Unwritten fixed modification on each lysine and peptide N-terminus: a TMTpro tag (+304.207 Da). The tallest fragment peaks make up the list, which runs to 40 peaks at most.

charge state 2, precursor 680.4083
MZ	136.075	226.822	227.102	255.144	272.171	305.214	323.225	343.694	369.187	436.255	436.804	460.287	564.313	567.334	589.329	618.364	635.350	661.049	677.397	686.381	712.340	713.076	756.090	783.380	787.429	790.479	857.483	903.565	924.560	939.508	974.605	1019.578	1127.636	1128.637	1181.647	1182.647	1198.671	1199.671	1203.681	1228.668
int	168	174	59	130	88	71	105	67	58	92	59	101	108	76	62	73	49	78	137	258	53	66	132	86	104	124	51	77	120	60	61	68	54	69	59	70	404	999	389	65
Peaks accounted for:
272.17  y2 +PR
924.56  y8
436.26  b1 +M
564.31  b2 +Q
677.40  b3 +I
790.48  b4 +L
903.57  b5 +L
974.61  b6 +A
255.14  y2-NH3
369.19  y3-NH3
305.21  whole tag
Assignment: MQILLANPR [0.99]
Molecular formula: C54[13C]7H107N15[15N]2O15S
Explained intensity: 21%
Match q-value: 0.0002
Observed mass: 1358.802 Da

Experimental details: The proteins had been digested by trypsin. Acquired on Orbitrap Fusion Lumos.